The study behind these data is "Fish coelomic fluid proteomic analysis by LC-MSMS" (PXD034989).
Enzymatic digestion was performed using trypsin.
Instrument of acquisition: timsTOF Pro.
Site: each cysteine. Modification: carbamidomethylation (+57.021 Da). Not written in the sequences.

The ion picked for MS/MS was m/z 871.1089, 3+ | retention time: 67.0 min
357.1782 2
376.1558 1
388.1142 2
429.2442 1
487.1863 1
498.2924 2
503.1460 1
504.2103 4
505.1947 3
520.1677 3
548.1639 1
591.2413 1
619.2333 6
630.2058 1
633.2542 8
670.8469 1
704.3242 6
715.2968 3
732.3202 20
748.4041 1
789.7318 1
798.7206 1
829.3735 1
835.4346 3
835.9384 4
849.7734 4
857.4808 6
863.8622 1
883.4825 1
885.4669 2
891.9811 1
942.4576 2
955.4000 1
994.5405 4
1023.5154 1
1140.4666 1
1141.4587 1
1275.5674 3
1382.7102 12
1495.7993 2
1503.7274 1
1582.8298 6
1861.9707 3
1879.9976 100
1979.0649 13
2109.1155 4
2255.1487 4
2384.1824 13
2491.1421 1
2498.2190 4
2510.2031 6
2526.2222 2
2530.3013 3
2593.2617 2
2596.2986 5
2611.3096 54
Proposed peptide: INEM(+15.99)EVPISSLPYQHPSGSIQIR
Estimated probability: 0.99
Molecular formula: C114H183N31O37S
Monoisotopic mass: 2610.3112 Da
Precursor error: -2.4 ppm
Intensity explained: 85%
Bond coverage: 13 of 22
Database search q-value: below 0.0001
Observed mass: 2610.305 Da
Stretches of unproven order: P12-Q14, P16-R23
Peaks accounted for:
857.4808	y8
429.2442	y8++
994.5405	y9 +H
1382.7102	y12 +PYQ
1495.7993	y13 +L
748.4041	y13++
1582.8298	y14 +S
835.4346	y15++ +S
891.9811	y16++ +I
1879.9976	y17 +P
1979.0649	y18 +V
2255.1487	y20 +M(+15.99)E
2384.1824	y21 +E
2498.2190	y22 +N
357.1782	b3 +INE
504.2103	b4 +M(+15.99)
633.2542	b5 +E
732.3202	b6 +V
829.3735	b7 +P
942.4576	b8 +I
1861.9707	y17-H2O
487.1863	b4-NH3
715.2968	b6-NH3
704.3242	a6
849.7734	precursor-CH4SO+++
2611.3096	precursor
376.1558	int. M(+15.99)EV
498.2924	int. PISSL
505.1947	int. EM(+15.99)EV
520.1677	int. NEM(+15.99)E
835.9384	y15++ isotope